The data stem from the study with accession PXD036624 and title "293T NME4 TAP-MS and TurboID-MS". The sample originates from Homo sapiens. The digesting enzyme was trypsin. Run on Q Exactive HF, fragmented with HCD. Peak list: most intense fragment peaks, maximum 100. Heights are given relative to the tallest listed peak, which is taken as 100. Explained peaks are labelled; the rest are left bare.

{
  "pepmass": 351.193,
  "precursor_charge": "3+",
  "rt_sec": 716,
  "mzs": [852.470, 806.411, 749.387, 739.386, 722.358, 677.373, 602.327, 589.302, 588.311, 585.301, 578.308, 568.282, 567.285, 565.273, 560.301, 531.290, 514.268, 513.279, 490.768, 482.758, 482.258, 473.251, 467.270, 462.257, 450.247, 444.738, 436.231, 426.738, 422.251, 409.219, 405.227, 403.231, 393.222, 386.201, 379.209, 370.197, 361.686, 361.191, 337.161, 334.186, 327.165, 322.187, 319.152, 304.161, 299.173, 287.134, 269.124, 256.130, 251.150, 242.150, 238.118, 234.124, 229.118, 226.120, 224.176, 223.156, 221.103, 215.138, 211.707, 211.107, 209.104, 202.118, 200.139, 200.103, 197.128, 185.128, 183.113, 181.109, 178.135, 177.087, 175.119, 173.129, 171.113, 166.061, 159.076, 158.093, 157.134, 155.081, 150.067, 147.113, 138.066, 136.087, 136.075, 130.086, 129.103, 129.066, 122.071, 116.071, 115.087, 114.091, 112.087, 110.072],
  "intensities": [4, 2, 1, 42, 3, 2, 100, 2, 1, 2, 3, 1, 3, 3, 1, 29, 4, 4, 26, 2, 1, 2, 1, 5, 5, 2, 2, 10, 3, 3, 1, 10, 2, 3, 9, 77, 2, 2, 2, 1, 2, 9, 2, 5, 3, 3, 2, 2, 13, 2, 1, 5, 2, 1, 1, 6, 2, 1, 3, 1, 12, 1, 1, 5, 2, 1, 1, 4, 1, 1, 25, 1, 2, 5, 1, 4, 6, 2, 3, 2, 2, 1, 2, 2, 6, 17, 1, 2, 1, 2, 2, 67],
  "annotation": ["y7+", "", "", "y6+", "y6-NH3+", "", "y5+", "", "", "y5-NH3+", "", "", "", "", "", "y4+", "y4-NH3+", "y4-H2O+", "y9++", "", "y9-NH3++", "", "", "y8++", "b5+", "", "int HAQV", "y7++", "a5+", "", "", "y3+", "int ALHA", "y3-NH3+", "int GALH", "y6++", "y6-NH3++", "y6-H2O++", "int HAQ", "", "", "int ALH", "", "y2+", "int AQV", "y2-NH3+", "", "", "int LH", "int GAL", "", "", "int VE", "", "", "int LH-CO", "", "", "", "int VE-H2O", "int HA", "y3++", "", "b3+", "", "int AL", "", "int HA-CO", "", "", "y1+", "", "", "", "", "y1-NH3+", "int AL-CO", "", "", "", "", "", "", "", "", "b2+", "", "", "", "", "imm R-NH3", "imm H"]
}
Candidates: {"AGALHAQVER": "high, 99%"}
Mods: none; Elemental formula: C44H74N16O14; Explained intensity: 85%; Backbone bonds with an ion: 9 of 9; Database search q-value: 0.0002; Taxon: Homo sapiens; Precursor neutral mass: 1050.557 Da